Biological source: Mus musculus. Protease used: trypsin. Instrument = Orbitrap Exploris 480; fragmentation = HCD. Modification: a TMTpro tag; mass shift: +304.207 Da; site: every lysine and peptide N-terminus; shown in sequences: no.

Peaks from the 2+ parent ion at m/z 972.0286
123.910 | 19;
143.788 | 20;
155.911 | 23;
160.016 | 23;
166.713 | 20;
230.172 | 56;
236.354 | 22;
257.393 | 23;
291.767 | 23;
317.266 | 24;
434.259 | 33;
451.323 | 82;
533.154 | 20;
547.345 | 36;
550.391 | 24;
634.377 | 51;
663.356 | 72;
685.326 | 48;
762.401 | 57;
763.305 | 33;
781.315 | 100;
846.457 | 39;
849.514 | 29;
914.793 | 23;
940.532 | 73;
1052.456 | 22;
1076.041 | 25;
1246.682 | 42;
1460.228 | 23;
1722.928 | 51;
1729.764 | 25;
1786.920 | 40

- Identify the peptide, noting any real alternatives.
    ELSPDGTM[Oxidation]NQVK 0.99

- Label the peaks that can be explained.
  451.323 (y(1)); 634.377 (b(3)); 846.457 (b(5)); 547.345 (b(2)); 434.259 (b(1)); 550.391 (y(2))

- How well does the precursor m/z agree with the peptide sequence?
  The deviation from the calculated m/z of 972.0236 is +5.1 ppm.